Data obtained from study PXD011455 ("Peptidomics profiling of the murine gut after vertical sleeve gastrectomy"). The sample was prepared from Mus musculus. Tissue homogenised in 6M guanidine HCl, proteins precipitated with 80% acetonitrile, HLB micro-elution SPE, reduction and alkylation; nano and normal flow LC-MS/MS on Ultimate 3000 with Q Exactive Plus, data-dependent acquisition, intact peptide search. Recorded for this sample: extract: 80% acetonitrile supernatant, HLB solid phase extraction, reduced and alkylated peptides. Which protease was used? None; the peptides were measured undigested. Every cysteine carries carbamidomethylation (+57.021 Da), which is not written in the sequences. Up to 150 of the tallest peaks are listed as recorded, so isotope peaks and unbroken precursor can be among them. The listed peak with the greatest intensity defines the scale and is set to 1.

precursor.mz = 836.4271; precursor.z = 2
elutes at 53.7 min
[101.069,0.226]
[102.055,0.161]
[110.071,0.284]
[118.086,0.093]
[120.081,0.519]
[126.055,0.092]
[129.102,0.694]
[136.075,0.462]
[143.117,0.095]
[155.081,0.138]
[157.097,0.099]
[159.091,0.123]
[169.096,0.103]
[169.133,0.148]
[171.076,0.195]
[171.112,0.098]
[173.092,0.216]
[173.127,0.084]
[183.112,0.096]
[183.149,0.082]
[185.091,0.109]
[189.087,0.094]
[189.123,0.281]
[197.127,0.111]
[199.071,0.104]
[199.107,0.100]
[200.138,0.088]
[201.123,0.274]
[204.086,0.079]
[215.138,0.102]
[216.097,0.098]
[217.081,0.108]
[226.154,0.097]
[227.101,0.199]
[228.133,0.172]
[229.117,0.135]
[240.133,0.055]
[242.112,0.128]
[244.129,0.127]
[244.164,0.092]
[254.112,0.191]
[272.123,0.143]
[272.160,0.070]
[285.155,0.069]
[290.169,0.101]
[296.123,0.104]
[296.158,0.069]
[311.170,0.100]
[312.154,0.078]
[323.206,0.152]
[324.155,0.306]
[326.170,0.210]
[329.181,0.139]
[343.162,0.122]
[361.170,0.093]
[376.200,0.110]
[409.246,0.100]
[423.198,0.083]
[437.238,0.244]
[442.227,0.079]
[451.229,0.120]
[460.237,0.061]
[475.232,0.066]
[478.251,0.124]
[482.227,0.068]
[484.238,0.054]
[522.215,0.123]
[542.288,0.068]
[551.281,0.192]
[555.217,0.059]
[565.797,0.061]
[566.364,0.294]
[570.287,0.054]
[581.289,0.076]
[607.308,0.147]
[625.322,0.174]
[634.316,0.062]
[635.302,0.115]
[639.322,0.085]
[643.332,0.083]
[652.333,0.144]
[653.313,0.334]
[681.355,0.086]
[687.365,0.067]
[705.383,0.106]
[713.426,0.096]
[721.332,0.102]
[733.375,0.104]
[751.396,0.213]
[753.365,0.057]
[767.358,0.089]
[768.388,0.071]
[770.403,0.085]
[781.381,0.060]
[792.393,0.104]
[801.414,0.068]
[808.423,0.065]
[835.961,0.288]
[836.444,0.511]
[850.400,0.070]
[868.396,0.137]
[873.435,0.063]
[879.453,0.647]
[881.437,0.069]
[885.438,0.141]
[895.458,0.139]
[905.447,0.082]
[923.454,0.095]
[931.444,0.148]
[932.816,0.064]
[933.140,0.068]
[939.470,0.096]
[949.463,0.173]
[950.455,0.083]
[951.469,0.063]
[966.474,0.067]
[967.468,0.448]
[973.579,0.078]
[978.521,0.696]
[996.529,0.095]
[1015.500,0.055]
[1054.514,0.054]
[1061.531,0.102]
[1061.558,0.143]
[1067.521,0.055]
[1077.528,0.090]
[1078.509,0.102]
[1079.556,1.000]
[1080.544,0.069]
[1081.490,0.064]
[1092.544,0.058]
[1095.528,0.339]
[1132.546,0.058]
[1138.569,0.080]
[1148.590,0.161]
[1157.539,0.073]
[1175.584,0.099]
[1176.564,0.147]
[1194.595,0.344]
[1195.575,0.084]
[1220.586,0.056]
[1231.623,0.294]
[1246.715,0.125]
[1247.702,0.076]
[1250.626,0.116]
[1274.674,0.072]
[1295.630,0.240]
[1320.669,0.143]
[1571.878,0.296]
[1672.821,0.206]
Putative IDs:
1. ESPPEINTVQVTSTAV: confident
Mods: none | Elemental formula: C71H118N18O28 | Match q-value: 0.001 | Protein match: Kappa-casein (CSN3, P02668) | Neutral mass: 1670.840 Da
Annotation: [(102.055, "a_1"), (118.086, "y_1"), (171.112, "y_2-H2O"), (189.087, "a_2"), (189.123, "y_2"), (199.071, "b_2-H2O"), (217.081, "b_2"), (272.160, "y_3-H2O"), (290.169, "y_3"), (296.123, "b_3-H2O"), (311.170, "int(INT-H2O)"), (324.155, "int(PPE)"), (329.181, "int(INT)"), (361.170, "int(TSTA)"), (437.238, "int(PPEI)"), (460.237, "y_5-H2O"), (478.251, "y_5"), (522.215, "b_5-H2O"), (551.281, "int(PPEIN)"), (635.302, "b_6-H2O"), (652.333, "int(PPEINT)"), (653.313, "b_6"), (687.365, "y_7-H2O"), (705.383, "y_7"), (767.358, "b_7"), (850.400, "b_8-H2O"), (868.396, "b_8"), (939.470, "a_9"), (949.463, "b_9-H2O"), (967.468, "b_9"), (1077.528, "b_10-H2O"), (1078.509, "b_10-NH3"), (1095.528, "b_10"), (1194.595, "b_11"), (1295.630, "b_12")]